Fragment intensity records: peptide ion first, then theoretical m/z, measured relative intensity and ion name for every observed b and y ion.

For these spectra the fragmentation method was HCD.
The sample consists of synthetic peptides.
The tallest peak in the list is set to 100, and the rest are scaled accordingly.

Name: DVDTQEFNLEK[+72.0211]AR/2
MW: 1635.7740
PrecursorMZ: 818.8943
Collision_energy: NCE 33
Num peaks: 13
175.119 95 y1
215.103 41 b2
246.156 29 y2
330.130 39 b3
431.177 15 b4
446.272 42 y3
575.315 38 y4
688.399 25 y5
802.442 55 y6
949.510 100 y7
1078.553 71 y8
1206.611 40 y9
1422.686 20 y11

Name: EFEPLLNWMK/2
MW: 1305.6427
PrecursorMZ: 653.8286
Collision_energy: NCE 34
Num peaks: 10
147.113 13 y1
277.118 26 b2
278.153 16 y2
451.252 26 y7 2+
464.233 24 y3
578.276 39 y4
691.360 47 y5
804.444 26 y6
901.496 100 y7
1030.539 10 y8

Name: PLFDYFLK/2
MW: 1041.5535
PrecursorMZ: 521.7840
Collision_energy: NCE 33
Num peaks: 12
147.113 32 y1
211.144 47 b2
260.197 37 y2
358.213 6 b3
407.265 23 y3
473.239 24 b4
570.329 37 y4
636.303 13 b5
685.356 23 y5
783.371 5 b6
832.424 100 y6
945.508 55 y7